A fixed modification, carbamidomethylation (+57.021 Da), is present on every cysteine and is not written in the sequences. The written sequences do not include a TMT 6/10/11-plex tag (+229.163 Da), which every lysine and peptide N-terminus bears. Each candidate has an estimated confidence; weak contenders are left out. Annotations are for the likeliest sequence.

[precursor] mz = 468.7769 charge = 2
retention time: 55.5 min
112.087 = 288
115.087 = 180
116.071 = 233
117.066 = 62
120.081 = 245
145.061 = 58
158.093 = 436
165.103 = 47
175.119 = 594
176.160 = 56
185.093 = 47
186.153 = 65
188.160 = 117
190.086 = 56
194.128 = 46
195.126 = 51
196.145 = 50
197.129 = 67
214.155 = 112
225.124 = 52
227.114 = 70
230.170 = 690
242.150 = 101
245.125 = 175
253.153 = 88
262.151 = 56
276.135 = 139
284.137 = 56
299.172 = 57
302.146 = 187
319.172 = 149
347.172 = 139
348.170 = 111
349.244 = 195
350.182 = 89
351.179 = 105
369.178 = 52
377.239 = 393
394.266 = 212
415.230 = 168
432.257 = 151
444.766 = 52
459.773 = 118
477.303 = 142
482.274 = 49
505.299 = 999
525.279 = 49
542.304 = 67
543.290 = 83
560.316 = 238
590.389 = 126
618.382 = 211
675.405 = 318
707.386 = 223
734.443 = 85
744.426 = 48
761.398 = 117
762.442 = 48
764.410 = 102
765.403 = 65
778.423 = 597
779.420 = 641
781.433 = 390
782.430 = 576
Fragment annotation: {"Imm-R-NH3": 112.087, "Imm-F": 120.081, "y1-NH3": 158.093, "y1": 175.119, "tag ion": 230.170, "internal AGL": 242.150, "y2-NH3": 245.125, "y2": 262.151, "internal GAGL": 299.172, "a1": 349.244, "b1": 377.239, "y4-NH3": 415.230, "y4": 432.257, "prec-H2O++": 459.773, "a3": 477.303, "b3": 505.299, "y6-H2O": 542.304, "y6-NH3": 543.290, "y6": 560.316, "b5": 675.405, "a6": 734.443, "b6-H2O": 744.426, "b6": 762.442}
Best candidate: FGAGLSR - 60%; or FGALGSR - 10%
Measured neutral mass: 935.539 Da

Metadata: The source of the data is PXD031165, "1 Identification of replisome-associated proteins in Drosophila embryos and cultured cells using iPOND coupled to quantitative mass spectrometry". Species sampled: Drosophila melanogaster. Sample conditions: extract: iPOND streptavidin pull-down of EdU-labelled nascent chromatin; multiplexed conditions: EdU pulse and thymidine chase replicates. Protease: trypsin. The experiment used HCD for fragmentation.